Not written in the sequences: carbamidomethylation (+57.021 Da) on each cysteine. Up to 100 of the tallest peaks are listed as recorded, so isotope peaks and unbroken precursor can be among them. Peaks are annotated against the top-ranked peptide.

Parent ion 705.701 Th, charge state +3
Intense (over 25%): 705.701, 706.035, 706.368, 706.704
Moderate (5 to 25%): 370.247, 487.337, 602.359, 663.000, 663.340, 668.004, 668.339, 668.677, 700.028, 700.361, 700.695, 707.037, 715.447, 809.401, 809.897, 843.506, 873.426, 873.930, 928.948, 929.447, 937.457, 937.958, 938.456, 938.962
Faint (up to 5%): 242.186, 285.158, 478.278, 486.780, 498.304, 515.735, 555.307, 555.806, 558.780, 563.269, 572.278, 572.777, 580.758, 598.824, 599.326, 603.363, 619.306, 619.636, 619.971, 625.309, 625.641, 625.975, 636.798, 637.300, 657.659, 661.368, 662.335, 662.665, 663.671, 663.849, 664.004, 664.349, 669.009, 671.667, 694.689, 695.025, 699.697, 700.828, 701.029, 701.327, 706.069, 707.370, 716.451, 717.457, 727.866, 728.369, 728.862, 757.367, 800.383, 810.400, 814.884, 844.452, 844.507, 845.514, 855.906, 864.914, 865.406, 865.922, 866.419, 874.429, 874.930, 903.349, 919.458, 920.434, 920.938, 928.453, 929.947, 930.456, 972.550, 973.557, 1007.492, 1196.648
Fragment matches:
242.186 b(2)
370.247 b(3)
486.780 y(8)²⁺
487.337 y(4)
498.304 b(4)
555.307 y(9)²⁺
555.806 y(9)²⁺+i
563.269 b(9)-H2O²⁺
572.278 b(9)²⁺
598.824 y(10)²⁺
599.326 y(10)²⁺+i
602.359 y(5)
603.363 y(5)+i
625.309 y(15)³⁺
625.641 y(15)³⁺+i
625.975 y(15)³⁺+2i
636.798 b(10)²⁺
637.300 b(10)²⁺+i
661.368 b(5)
668.004 y(16)³⁺
668.339 y(16)³⁺+i
668.677 y(16)³⁺+2i
669.009 y(16)³⁺+3i
699.697 prec-H2O³⁺
700.028 prec-NH3³⁺
700.361 prec-NH3³⁺+i
700.695 prec-NH3³⁺+2i
700.828 b(11)²⁺
701.029 prec-NH3³⁺+3i
701.327 b(11)²⁺+i
705.701 prec³⁺
706.035 prec³⁺+i
706.368 prec³⁺+2i
706.704 prec³⁺+3i
715.447 y(6)
716.451 y(6)+i
717.457 y(6)+2i
727.866 y(12)²⁺
728.369 y(12)²⁺+i
757.367 b(12)²⁺
800.383 y(13)-H2O²⁺
809.401 y(13)²⁺
809.897 y(13)²⁺+i
810.400 y(13)²⁺+2i
814.884 b(13)²⁺
843.506 y(7)
844.507 y(7)+i
845.514 y(7)+2i
864.914 y(14)-NH3²⁺
873.426 y(14)²⁺
873.930 y(14)²⁺+i
874.429 y(14)²⁺+2i
874.930 y(14)²⁺+3i
919.458 b(7)
928.453 y(15)-H2O²⁺
928.948 y(15)-NH3²⁺
929.447 y(15)-NH3²⁺+i
929.947 y(15)-NH3²⁺+2i
930.456 y(15)-NH3²⁺+3i
937.457 y(15)²⁺
937.958 y(15)²⁺+i
938.456 y(15)²⁺+2i
938.962 y(15)²⁺+3i
972.550 y(8)
973.557 y(8)+i
1196.648 y(10)
Rank 1: LKQQYEESHEQIDALRK
Assignment confidence: 50%
Next best: IKQQYEESHEQIDALRK (prob. 50%)
Observed mass: 2114.081 Da

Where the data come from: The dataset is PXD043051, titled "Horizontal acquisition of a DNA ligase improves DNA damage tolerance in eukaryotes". Species: Adineta vaga. Recorded for this sample: material: whole animal soluble protein extract. The digest was prepared with trypsin. These spectra were measured on timsTOF Pro.